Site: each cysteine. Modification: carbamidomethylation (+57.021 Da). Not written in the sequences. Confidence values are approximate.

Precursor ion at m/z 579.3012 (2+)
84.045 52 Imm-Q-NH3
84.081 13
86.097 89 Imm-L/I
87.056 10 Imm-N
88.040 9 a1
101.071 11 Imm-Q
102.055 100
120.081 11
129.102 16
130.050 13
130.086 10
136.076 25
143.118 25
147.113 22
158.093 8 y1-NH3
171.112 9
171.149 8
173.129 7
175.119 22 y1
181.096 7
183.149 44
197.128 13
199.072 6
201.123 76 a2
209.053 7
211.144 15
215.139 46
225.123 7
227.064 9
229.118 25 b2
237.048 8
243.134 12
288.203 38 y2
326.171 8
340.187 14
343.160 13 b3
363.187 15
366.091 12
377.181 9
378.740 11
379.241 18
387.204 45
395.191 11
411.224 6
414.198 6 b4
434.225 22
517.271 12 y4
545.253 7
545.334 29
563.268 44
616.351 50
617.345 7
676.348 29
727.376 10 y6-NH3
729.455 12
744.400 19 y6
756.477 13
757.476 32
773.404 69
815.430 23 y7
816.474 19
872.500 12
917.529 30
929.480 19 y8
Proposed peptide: DLNAQVNDLR
Match confidence: confident, 99%
Not ruled out: nothing close
Elemental formula: C47H80N16O18
Theoretical neutral mass: 1156.5836 Da
Cleavages seen: 6 of 9
Precursor neutral mass: 1156.588 Da
Order taken from the database: D1-L2, Q5-V6, N7-D8

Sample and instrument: Organism of origin: Drosophila melanogaster. Conditions of this sample: material: flight muscle. The sample was digested using trypsin. For these measurements the instrument was Q Exactive HF and fragmentation was done by HCD.